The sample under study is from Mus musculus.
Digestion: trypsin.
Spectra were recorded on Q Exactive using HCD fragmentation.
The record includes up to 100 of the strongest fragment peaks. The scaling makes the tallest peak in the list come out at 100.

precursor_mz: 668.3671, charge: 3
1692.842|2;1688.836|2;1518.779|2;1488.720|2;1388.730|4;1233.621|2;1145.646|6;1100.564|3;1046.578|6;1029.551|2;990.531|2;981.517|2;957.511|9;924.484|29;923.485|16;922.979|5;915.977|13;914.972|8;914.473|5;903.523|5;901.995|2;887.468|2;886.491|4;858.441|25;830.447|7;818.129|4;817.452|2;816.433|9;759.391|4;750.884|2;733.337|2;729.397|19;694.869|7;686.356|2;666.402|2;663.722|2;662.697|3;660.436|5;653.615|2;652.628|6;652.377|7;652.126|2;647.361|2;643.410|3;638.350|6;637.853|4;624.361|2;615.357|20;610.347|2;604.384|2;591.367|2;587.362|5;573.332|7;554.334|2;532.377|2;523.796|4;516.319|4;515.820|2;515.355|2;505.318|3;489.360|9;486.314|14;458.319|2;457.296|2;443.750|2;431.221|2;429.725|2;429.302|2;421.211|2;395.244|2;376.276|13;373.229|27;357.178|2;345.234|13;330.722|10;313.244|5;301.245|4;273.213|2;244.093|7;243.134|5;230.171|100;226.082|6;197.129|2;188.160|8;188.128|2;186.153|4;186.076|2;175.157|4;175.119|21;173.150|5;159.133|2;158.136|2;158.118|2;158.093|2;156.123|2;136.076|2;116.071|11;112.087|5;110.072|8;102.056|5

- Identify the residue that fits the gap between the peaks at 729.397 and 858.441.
  Between the peaks lies a gap of 129.044, matching glutamate (E), for which the residue mass is 129.043.

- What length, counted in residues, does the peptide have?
  The peptide is 12 residues long.

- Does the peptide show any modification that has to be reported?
  Yes. Modification entry: a TMT 6/10/11-plex tag on the N-terminus, methylation on E1, methylation on E7 and a TMT 6/10/11-plex tag on K11.

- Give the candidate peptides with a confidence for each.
  [TMT6plex]-E[Methyl]LENEVE[Methyl]NEQK[TMT6plex]R
ID confidence: 90%

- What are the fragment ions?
  y1 175.119
y2 532.377
y3 660.436
y3²⁺ 330.722
y4²⁺ 395.244
y5 903.523
y6 1046.578
y6²⁺ 523.796
y7 1145.646
y7²⁺ 573.332
y8²⁺ 637.853
y9 1388.730
y9²⁺ 694.869
y10²⁺ 759.391
b1 373.229
b2 486.314
b3 615.357
b4 729.397
b5 858.441
b6 957.511
b7 1100.564
y1-NH3 158.093
y2-NH3 515.355
y3-NH3 643.410
y5-NH3 886.491
y5-NH3²⁺ 443.750
y6-NH3 1029.551
y9-NH3²⁺ 686.356
y10-NH3²⁺ 750.884
a1 345.234
a2 458.319
a3 587.362
a5 830.447
prec-NH3³⁺ 662.697
EN-H2O internal 226.082
LE internal 243.134
EN internal 244.093
LEN internal 357.178
imm(E) 102.056
imm(R-NH3) 112.087
tag ion 230.171
y8²⁺ iso1 638.350